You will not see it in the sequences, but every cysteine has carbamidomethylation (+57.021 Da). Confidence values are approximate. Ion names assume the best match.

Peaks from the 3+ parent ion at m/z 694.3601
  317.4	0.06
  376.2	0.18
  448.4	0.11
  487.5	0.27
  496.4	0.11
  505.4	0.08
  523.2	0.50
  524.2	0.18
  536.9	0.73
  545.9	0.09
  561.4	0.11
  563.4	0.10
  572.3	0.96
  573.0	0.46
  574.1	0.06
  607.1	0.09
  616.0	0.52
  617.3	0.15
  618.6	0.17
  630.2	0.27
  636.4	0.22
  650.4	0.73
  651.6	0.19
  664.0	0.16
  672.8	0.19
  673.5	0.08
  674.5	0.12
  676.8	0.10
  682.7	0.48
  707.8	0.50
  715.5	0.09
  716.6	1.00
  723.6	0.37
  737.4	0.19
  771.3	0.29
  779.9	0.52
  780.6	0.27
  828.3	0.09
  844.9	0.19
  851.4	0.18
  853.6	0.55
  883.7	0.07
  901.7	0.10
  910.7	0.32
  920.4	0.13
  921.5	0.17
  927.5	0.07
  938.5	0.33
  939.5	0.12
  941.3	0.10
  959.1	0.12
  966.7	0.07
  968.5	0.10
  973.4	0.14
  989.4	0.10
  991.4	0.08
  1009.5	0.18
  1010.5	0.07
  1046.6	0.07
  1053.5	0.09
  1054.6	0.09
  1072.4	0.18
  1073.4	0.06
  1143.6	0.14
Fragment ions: y3 +NDK (376.2); y4 +F (523.2); y5 +L (636.4); y6 +T (737.4); y7 +N (851.4); y8 +S (938.5); y9 +A (1009.5); y13^2 (716.6); y14^2 +Q (780.6); b6 (650.4); b9^2 +PPE (487.5); b10^2 +V (536.9); b11 +A (1143.6); b11^2 (572.3); b12^2 +S (616.0); b13^2 +N (672.8); b14^2 +T (723.6); b15^2 +L (779.9); b16^2 +F (853.6); b17^2 +N (910.7); y8-17 (921.5); y9-18^2 (496.4); b11-18^2 (563.4); b12-18^2 (607.1); b13-18^2 (664.0); b17-18^2 (901.7); b18-18^2 (959.1); y4 isotope (524.2); b6 isotope (651.6); y8 isotope (939.5); y9 isotope (1010.5)
ID: TLHGLQPPEVASNTLFNDK
Certainty: 99%
Mods: none
Chemical formula: C92H145N25O30
Precursor error: -0.2 ppm
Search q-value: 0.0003

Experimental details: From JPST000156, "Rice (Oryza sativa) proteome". Species sampled: Oryza sativa. Recorded for this sample: material: undifferentiated cultured cells; extract: tryptic digest. Protease: trypsin. Recorded on LTQ Orbitrap. Expect fragment mass errors of up to 0.5 m/z.